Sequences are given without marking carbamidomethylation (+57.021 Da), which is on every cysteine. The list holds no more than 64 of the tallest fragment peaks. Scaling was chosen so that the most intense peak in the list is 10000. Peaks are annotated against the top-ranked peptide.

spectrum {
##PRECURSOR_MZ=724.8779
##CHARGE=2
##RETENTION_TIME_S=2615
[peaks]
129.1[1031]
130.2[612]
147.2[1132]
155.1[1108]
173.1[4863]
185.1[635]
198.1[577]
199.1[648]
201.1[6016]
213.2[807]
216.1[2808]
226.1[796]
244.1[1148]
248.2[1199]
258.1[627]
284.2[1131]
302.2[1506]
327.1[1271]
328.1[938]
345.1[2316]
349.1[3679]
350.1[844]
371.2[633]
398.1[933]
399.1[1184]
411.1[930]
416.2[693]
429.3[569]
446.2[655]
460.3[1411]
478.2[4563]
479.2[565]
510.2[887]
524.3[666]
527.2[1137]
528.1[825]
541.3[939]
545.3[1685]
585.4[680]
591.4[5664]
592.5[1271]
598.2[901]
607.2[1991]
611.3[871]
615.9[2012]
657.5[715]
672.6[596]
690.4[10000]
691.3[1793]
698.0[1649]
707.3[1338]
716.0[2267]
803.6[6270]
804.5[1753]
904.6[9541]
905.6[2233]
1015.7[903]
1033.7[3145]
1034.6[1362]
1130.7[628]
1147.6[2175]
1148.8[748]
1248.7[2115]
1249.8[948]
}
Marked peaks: y1 +K 147.2; y2 +T 248.2; y3 +T 349.1; y4 +E 478.2; y5 +L 591.4; y6 +V 690.4; y7 +I 803.6; y8 +T 904.6; y9 +E 1033.7; y10 +N 1147.6; y11 +T 1248.7; b2 +AE 201.1; b3 +T 302.2; b4 +N 416.2; b5 +E 545.3; y1-H2O 129.1; y4-H2O 460.3; y10-NH3 1130.7; y11-H2O^2 615.9; b3-H2O 284.2; b4-H2O 398.1; b4-NH3 399.1; b5-H2O 527.2; a2 173.1; prec-H2O^2 716.0; y3+i 350.1; y4+i 479.2; y5+i 592.5; y6+i 691.3; y7+i 804.5; y8+i 905.6; y9+i 1034.6; y10+i 1148.8; y11+i 1249.8
Rank 1: AETNETIVLETTK 0.99
Modified residues: none
Calculated monoisotopic mass: 1447.7406 Da
Error: +0.4 ppm
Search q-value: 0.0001
Protein's organism: Methylorubrum extorquens
Precursor neutral mass: 1447.741 Da
Order taken from the database: A1-E2

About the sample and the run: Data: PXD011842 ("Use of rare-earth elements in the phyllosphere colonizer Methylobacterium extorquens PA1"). This sample is of Methylorubrum extorquens PA1 origin. Conditions of this sample: strain: PA1; material: bacterial cells; setting: in planta (Arabidopsis thaliana phyllosphere). Proteins were digested with trypsin. Instrument = Orbitrap Fusion; fragmentation = HCD. Fragment masses are of low resolution, good to about 0.5 m/z.